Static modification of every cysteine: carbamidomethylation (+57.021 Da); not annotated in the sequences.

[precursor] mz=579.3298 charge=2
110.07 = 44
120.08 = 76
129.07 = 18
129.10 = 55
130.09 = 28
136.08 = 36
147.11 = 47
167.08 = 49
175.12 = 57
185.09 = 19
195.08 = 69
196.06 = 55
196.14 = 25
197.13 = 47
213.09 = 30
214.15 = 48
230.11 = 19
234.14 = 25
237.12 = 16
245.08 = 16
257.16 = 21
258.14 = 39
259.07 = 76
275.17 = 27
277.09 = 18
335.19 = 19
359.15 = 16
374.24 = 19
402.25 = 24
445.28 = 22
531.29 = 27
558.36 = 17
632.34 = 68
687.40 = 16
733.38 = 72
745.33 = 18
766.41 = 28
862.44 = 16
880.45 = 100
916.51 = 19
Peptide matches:
#1 QLTQELAVQK 99%
Molecular formula: C50H88N14O17
Calculated monoisotopic mass: 1156.6452 Da
Matched intensity: 28%
Backbone bonds with an ion: 7 of 9
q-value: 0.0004
Precursor neutral mass: 1156.645 Da
Order not fixed by the main ion series: Q1-L2, T3-Q4
Fragment annotation: 129.10 y1-H2O, 214.15 a2, 147.11 y1, 258.14 y2-NH3, 130.09 y1-NH3, 766.41 b7-H2O, 275.17 y2, 445.28 y4, 257.16 y2-H2O, 374.24 y3, 916.51 y8, 558.36 y5, 687.40 y6, 359.15 internal TQE

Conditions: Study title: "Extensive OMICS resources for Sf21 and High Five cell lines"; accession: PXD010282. Species listed for the study: Spodoptera frugiperda and Trichoplusia ni. The sample: strain: Sf21; material: cells; extract: tryptic peptides, high pH reversed-phase prefractionated; method: MaxQuant Andromeda peak list, HCD FTMS. Peptides were generated by digestion with trypsin. Multiply charged fragments may be listed at their singly charged m/z, since the data were charge-deconvoluted.